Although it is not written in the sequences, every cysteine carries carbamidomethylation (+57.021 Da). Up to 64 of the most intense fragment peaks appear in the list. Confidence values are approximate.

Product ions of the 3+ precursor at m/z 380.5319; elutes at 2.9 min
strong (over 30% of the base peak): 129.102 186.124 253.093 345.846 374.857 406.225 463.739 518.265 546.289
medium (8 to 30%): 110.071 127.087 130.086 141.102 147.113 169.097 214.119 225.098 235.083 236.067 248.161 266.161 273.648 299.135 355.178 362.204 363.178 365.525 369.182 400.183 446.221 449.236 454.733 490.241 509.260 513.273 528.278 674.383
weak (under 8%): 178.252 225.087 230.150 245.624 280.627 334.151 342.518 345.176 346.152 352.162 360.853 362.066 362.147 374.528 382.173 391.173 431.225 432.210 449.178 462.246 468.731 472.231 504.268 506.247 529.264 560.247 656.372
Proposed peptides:
1) NVDHKPSNTK, 99%
Mods: none; Calculated monoisotopic mass: 1138.5731 Da; Precursor mass error: +0.7 ppm; Share of listed intensity explained: 66%; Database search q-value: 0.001; Observed mass: 1138.574 Da; Specificity: one end was not made by the enzyme; Residues the ladder does not order: none
Fragment annotation: 110.071 is immonium H; 129.102 is y1-H2O; 130.086 is y1-NH3; 147.113 is y1; 186.124 is a2; 214.119 is b2; 225.098 is int. DH-CO; 230.150 is y2-H2O; 248.161 is y2; 253.093 is int. DH; 266.161 is int. HK; 273.648 is y5(2+); 299.135 is int. PSN; 342.518 is y9(3+); 345.176 is y3-NH3; 352.162 is int. VDH; 362.204 is y3; 374.528 is prec-H2O(3+); 374.857 is prec-NH3(3+); 400.183 is int. PSNT; 406.225 is y7(2+); 431.225 is y4-H2O; 432.210 is y4-NH3; 449.178 is b4-NH3; 449.236 is y4; 454.733 is y8-H2O(2+); 463.739 is y8(2+); 504.268 is y9-H2O(2+); 513.273 is y9(2+); 528.278 is y5-H2O; 529.264 is y5-NH3; 546.289 is y5; 656.372 is y6-H2O; 674.383 is y6

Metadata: This sample is of Homo sapiens origin. Peptides were generated by digestion with trypsin. For these measurements the instrument was Orbitrap Fusion Lumos and fragmentation was done by HCD.